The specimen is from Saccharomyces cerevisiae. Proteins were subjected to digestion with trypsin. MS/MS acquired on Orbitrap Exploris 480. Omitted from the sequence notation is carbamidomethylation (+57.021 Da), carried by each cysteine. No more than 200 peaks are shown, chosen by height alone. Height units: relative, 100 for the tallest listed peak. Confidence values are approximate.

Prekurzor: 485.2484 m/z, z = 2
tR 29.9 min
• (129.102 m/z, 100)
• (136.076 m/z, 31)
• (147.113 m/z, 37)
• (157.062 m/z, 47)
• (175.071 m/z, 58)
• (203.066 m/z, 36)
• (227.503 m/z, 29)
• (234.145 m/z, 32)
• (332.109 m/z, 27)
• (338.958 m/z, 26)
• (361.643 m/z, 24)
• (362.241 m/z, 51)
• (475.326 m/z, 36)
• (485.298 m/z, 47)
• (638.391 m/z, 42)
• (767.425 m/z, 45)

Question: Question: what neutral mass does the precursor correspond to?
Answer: The value is 968.482 Da, the product of (m/z − 1.00728) and 2.

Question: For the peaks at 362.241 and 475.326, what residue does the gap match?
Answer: The gap amounts to 113.085; the matching residue is leucine or isoleucine (L/I) at residue mass 113.084.

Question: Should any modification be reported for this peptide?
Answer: Negative.

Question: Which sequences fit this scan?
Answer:
- SDEYLKSK (0.99)

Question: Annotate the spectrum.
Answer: y1-18 (129.102); immonium Y (136.076); y1 (147.113); a2 (175.071); b2 (203.066); y2 (234.145); b3 (332.109); y3 (362.241); y4 (475.326); y5 (638.391); y6 (767.425)

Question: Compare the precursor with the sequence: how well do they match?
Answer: Referenced to the computed m/z of 485.2480, the error is +0.8 ppm.

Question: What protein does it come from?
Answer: Cytochrome c oxidase subunit 5A, mitochondrial (COX5A, P00424), residues 132 to 139; number of other genes with the same peptide: 1.